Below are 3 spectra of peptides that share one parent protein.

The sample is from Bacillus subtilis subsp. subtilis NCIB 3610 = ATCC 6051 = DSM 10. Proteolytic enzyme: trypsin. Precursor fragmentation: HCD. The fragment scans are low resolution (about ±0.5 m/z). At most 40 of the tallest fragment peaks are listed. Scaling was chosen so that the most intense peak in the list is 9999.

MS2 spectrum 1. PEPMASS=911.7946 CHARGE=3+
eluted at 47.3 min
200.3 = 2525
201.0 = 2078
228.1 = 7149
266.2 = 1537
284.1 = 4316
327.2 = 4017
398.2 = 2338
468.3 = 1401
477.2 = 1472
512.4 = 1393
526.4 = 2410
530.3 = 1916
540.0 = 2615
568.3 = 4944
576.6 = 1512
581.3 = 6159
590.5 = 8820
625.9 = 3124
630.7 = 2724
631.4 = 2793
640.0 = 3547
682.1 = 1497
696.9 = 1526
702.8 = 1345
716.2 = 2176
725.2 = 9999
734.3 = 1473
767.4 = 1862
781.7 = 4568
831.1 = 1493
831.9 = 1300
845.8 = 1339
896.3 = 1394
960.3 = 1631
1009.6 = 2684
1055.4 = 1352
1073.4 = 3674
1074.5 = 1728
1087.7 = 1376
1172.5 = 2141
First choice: NIVAYHEGGHTVIGLVLDEADM(ox)VHK
Reliability: 0.99
Not ruled out: none in contention
Interpreted peaks:
b14++ or y20+++	725.2
b11++	590.5
b2	228.1
b15++	781.7
y2	284.1
b3	327.2
y9	1073.4
b12++	640.0
b19++ or y19-H2O++	1009.6
b10++	540.0
b4	398.2
y6 or b14-H2O++	716.2
y10	1172.5
y4	530.3
y9 iso1	1074.5
y8	960.3
y2-H2O	266.2
b16++	831.1
y9-H2O	1055.4

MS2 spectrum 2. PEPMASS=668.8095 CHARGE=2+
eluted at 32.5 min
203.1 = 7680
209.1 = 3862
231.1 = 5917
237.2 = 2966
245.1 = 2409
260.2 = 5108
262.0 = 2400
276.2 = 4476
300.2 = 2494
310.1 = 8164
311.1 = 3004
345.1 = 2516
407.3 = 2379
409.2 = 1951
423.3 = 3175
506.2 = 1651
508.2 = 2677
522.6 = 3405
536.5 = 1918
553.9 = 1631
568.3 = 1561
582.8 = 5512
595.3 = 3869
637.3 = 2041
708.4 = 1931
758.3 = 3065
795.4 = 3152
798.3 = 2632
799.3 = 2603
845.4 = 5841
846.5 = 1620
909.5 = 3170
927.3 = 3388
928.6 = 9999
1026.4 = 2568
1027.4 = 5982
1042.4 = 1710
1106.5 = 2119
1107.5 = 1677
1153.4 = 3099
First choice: TENM(ox)SYSTFIK
Reliability: 0.99
Not ruled out: none in contention
Interpreted peaks:
a2	203.1
b2	231.1
y7	845.4
y2	260.2
y5	595.3
y7++	423.3
y6	758.3
y4	508.2
b3	345.1
y3	407.3
y9	1106.5
y9 iso1	1107.5
y9++	553.9
y7 iso1	846.5

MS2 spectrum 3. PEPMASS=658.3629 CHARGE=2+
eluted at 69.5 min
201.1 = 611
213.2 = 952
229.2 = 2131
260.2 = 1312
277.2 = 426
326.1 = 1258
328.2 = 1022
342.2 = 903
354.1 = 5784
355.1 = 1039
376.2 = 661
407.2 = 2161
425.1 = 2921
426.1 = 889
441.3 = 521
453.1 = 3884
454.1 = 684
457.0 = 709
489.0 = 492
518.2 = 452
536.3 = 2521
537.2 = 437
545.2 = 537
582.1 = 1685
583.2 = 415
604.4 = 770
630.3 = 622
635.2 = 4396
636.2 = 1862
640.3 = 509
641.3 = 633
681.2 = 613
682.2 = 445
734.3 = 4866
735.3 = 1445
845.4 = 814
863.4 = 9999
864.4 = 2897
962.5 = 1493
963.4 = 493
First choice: (pyro)-QELVEVVEFLK
Reliability: 0.99
Not ruled out: none in contention
Interpreted peaks:
y7	863.4
b3	354.1
y6	734.3
y5	635.2
b4	453.1
a4	425.1
y7 iso1	864.4
y4	536.3
y3	407.2
y5 iso1	636.2
b5	582.1
y8	962.5
y6 iso1	735.3
y2	260.2
a3	326.1
b3 iso1	355.1
y7-H2O	845.4
b4 iso1	454.1
b6	681.2
y8 iso1	963.4
y4-H2O	518.2
y4 iso1	537.2
b5 iso1	583.2

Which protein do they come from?
ATP-dependent zinc metalloprotease FtsH (ftsH, P37476).

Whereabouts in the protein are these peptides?
TENMSYSTFIK (32-42), QELVEVVEFLK (171-181), NIVAYHEGGHTVIGLVLDEADMVHK (418-442).

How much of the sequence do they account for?
The peptides cover 47 of the 637 residues, i.e. 7%.